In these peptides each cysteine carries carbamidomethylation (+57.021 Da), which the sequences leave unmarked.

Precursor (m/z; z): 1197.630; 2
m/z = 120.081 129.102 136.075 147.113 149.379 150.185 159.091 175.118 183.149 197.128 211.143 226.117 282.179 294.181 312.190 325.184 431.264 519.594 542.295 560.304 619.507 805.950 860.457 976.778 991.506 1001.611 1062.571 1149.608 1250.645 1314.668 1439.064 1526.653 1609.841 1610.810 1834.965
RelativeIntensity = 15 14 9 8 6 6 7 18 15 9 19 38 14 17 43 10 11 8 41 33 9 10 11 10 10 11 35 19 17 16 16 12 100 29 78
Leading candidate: PLTFTPQPYVTSPAAYTDALLK
Certainty: high, 90%
Mods: none; Protein match: Centrosome-associated protein 350 (CEP350, Q5VT06); Protein's organism: Homo sapiens; Neutral mass: 2393.245 Da; Order taken from the database: P1-L2, F4-T5, P6-Q7, P8-V10, P13-L21
Peak identities: 147.11 = y1 +K | 1062.57 = y10 | 1149.61 = y11 +S | 1250.65 = y12 +T | 1609.84 = y15 +PYV | 1834.97 = y17 +PQ | 211.14 = b2 +PL | 312.19 = b3 +T | 560.30 = b5 +FT | 129.10 = y1-H2O | 294.18 = b3-H2O | 542.30 = b5-H2O | 1314.67 = b12-H2O | 183.15 = a2 | 226.12 = internal PQ | 120.08 = imm. F | 136.08 = imm. Y

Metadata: This sample is of Homo sapiens origin. Sample details: run type: fraction series; strain: HEK293; material: cells; dose: 1 mg peptide; fraction: 04. Digestion enzyme: trypsin. Peptide fragmentation: HCD.